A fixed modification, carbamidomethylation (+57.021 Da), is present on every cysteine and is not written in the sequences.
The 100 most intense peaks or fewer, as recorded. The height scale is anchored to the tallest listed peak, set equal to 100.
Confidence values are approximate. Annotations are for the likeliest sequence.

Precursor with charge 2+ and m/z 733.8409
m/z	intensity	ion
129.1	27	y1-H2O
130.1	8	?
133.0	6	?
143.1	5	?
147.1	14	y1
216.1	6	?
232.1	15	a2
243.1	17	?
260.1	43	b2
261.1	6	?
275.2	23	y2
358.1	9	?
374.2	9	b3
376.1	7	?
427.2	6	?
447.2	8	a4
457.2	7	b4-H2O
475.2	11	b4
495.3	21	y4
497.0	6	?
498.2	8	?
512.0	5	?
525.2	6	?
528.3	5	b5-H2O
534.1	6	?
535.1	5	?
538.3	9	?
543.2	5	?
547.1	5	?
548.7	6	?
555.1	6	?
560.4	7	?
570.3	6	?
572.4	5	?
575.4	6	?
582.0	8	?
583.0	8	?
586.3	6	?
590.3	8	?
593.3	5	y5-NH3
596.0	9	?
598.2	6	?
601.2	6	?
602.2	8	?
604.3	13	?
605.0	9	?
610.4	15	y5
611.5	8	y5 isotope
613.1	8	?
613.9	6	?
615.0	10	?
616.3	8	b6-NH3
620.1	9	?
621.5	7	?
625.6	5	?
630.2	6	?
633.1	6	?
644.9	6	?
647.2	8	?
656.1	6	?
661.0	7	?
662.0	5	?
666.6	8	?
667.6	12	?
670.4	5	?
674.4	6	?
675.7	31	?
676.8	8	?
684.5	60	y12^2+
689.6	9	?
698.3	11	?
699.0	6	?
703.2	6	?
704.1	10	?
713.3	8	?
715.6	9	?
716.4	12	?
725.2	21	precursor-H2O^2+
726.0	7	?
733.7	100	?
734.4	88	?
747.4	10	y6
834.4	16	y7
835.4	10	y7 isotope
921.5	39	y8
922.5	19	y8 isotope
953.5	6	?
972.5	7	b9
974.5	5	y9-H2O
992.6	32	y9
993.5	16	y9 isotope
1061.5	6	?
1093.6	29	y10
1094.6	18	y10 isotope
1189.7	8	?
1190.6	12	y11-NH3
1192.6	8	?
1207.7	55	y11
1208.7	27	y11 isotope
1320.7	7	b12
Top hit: VCNTASSHDGYKK (0.99)
Modified residues: only the fixed ones
Monoisotopic mass: 1465.6620 Da
Error: +3.6 ppm
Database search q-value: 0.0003
Organism: Trypanosoma brucei
Residues the ladder does not order: G10-Y11

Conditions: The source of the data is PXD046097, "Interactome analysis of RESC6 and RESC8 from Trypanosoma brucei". Organism(s): Trypanosoma brucei. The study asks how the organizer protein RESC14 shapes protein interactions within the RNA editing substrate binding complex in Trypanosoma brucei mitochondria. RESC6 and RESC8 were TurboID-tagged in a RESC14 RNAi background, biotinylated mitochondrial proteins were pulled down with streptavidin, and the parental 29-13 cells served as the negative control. Sample conditions: strain: procyclic form 29-13; material: mitochondrial extract; extract: streptavidin pulldown of biotinylated proteins; genotype: RESC6-TurboID, RESC14 RNAi. The peptides result from digestion with trypsin. Fragmentation was carried out by HCD, with Orbitrap Fusion Lumos as the instrument. Fragments were measured at unit resolution, so match them within 0.5 m/z.